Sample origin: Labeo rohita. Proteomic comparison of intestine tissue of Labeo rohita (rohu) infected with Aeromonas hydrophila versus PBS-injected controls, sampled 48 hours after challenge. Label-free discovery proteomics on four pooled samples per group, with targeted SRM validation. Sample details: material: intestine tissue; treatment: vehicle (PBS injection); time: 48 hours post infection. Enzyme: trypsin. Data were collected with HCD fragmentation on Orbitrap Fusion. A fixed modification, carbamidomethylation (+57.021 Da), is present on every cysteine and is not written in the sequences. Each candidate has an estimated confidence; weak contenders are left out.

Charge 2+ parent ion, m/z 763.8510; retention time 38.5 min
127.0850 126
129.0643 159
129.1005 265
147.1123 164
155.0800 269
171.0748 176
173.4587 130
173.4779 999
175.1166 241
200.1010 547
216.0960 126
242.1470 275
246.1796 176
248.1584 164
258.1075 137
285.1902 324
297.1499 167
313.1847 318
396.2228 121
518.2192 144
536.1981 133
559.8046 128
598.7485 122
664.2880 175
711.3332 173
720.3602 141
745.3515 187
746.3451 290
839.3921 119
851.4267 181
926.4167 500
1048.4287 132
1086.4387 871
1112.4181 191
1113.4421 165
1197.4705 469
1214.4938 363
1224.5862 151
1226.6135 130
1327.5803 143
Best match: AGALQCSQNDSFTK, near certain, 99%
Calculated mass: 1525.6831 Da | Precursor mass error: +2.8 ppm | Matched intensity: 54% | Stretches of unproven order: A1-G2, N9-F12
Annotated peaks: {"147.1123": "y_1", "248.1584": "y_2", "711.3332": "y_6", "839.3921": "y_7", "926.4167": "y_8", "1086.4387": "y_9", "1214.4938": "y_10", "1327.5803": "y_11", "664.2880": "y_11 2+", "129.0643": "b_2", "200.1010": "b_3", "313.1847": "b_4", "129.1005": "y_1-H2O", "1197.4705": "y_10-NH3", "598.7485": "y_10-H2O 2+", "285.1902": "a_4", "216.0960": "internal-SQ", "242.1470": "internal-LQ"}